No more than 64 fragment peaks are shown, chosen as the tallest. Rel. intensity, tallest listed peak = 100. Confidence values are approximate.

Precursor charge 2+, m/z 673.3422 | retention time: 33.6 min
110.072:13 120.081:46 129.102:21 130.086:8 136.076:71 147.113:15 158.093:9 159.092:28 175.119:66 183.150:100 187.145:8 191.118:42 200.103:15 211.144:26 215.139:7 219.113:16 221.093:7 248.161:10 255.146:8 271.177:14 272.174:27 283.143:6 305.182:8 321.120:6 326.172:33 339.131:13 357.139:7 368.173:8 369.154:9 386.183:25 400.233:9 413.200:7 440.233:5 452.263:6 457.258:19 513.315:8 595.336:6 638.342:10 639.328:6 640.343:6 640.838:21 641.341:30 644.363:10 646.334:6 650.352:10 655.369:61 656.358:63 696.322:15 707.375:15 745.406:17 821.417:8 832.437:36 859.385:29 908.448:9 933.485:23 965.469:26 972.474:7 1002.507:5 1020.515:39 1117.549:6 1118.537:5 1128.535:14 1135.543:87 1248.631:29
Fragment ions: 175.119 (y1 +R) | 272.174 (y2 +P) | 400.233 (y3 +Q) | 513.315 (y4 +L) | 644.363 (y5 +M) | 745.406 (y6 +T) | 832.437 (y7 +S) | 933.485 (y8 +T) | 1020.515 (y9 +S) | 1135.543 (y10 +D) | 1248.631 (y11 +L) | 211.144 (b2 +PL) | 326.172 (b3 +D) | 413.200 (b4 +S) | 158.093 (y1-NH3) | 255.146 (y2-NH3) | 1002.507 (y9-H2O) | 183.150 (a2)
Match: PLDSTSTMLQPR, 99%
Molecular formula: C56H96N16O20S
Calculated monoisotopic mass: 1344.6708 Da
Precursor error: -0.7 ppm
Matched intensity: 41%
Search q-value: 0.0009
Observed mass: 1344.670 Da
Termini: one end was not made by the enzyme

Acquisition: Source species: Triticum aestivum. Sample conditions: material: protoplasts; genotype: transient expression of TaSGT1-GFP; treatment: bait TaSGT1-GFP; time: 16 h after transfection; extract: immunoprecipitation eluate. Proteins were subjected to digestion with trypsin. Fragmentation was carried out by HCD.